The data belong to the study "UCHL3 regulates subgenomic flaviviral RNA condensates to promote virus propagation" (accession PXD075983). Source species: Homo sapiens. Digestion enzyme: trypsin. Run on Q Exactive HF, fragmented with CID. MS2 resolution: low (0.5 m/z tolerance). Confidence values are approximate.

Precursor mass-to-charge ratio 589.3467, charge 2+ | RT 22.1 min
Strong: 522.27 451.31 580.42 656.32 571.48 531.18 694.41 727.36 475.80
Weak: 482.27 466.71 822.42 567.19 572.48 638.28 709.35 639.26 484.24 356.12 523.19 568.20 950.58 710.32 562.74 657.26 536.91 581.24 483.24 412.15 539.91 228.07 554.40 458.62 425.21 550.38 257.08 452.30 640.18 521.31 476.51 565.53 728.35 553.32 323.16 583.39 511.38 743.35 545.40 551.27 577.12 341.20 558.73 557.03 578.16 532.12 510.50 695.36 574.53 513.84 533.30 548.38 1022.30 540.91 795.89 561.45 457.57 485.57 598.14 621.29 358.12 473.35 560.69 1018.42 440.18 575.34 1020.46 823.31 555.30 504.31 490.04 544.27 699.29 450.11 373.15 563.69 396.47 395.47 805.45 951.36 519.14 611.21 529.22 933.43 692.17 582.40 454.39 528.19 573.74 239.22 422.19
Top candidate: VQQQTAAK[+304.2071]
Confidence in the match: 99%
PTMs: a TMTpro tag on K8
Cleavages seen: 5 of 7
Source protein: Protein lin-54 homolog (LIN54, Q6MZP7)
Residues whose order the peaks leave open: V1-Q2, T5-A6
Identified fragments: {"b2": 228.07, "b3": 356.12, "y1": 451.31, "y1 M+1": 452.30, "y6(2+)": 475.80, "b4": 484.24, "y2": 522.27, "y2 M+1": 523.19, "b5-18": 567.19, "parent-18(2+)": 580.42, "b6-18": 638.28, "b6": 656.32, "b6 M+1": 657.26, "y4": 694.41, "y4 M+1": 695.36, "b7-18": 709.35, "b7": 727.36, "b7 M+1": 728.35, "y5": 822.42, "y5 M+1": 823.31, "y6": 950.58}